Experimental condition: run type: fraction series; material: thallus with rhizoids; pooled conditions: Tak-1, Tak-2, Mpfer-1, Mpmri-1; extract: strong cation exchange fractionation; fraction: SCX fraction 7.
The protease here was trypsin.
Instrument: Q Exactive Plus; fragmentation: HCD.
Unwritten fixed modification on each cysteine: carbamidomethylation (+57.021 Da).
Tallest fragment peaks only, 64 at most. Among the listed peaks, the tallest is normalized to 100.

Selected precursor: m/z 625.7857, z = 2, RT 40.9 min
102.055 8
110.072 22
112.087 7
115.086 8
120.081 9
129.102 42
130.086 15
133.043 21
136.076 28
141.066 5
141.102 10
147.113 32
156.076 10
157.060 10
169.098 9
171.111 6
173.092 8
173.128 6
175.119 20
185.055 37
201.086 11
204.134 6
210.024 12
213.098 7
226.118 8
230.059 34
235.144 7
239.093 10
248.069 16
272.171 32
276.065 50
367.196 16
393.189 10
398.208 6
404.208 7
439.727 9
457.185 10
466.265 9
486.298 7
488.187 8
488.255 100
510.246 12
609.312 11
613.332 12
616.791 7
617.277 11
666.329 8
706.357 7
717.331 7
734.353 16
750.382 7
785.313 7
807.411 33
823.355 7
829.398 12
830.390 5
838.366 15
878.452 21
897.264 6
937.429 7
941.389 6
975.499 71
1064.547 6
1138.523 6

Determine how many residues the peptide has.
It contains 11 residues.

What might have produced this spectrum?
CDPAGHFVGYK (almost certain)

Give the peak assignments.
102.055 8 ?
110.072 22 immonium H
112.087 7 ?
115.086 8 ?
120.081 9 immonium F
129.102 42 y1-H2O
130.086 15 y1-NH3
133.043 21 a1
136.076 28 immonium Y
141.066 5 ?
141.102 10 int(PA-CO)
147.113 32 y1
156.076 10 ?
157.060 10 ?
169.098 9 int(PA)
171.111 6 ?
173.092 8 ?
173.128 6 ?
175.119 20 ?
185.055 37 ?
201.086 11 ?
204.134 6 ?
210.024 12 ?
213.098 7 ?
226.118 8 int(PAG)
230.059 34 ?
235.144 7 ?
239.093 10 ?
248.069 16 a2
272.171 32 ?
276.065 50 b2
367.196 16 y3
393.189 10 ?
398.208 6 ?
404.208 7 y7++
439.727 9 y8++
457.185 10 ?
466.265 9 y4
486.298 7 ?
488.187 8 ?
488.255 100 y9++
510.246 12 int(PAGHF)
609.312 11 int(PAGHFV)
613.332 12 y5
616.791 7 ?
617.277 11 prec-NH3++
666.329 8 ?
706.357 7 ?
717.331 7 ?
734.353 16 ?
750.382 7 y6
785.313 7 ?
807.411 33 y7
823.355 7 ?
829.398 12 ?
830.390 5 ?
838.366 15 ?
878.452 21 y8
897.264 6 ?
937.429 7 ?
941.389 6 b9
975.499 71 y9
1064.547 6 ?
1138.523 6 ?

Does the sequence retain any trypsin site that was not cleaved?
Zero missed sites.